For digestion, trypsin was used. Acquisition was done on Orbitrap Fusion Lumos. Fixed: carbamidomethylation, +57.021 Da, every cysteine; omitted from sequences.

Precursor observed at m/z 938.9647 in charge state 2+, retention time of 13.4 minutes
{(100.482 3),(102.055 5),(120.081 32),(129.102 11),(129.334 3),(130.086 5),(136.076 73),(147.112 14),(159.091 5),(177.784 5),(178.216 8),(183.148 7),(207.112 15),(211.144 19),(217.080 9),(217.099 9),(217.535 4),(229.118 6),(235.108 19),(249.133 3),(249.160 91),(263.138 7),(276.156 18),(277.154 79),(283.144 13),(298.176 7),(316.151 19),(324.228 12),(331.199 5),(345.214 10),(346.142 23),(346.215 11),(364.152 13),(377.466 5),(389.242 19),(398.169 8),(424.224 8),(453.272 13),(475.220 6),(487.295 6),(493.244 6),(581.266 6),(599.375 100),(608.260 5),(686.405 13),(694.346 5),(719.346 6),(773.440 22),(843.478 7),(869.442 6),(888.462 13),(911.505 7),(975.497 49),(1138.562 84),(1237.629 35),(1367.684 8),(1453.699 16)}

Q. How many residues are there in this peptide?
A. The peptide is 16 residues long.

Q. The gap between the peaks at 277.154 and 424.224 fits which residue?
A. The interval measures 147.070 and matches phenylalanine (F), residue mass 147.068.

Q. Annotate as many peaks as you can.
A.
102.055: E immonium
120.081: F immonium
129.102: y1-H2O
130.086: y1-NH3
136.076: Y immonium
147.112: y1
183.148: internal PL-CO
207.112: internal FS-CO
211.144: internal PL
217.080: internal SE
229.118: internal EV
235.108: internal FS
249.160: a2
263.138: internal VY
276.156: y2
277.154: b2
298.176: internal SPL
316.151: internal SEV
324.228: internal PLI
364.152: internal FSE
389.242: y3
398.169: internal YFS
424.224: b3
453.272: internal PLIE
493.244: b4-H2O
599.375: y5
686.405: y6
773.440: y7
888.462: y8
975.497: y9
1138.562: y10
1237.629: y11
1453.699: y13

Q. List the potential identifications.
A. LYFSEVYSDSSPLIEK
How sure: high
Runners-up: none close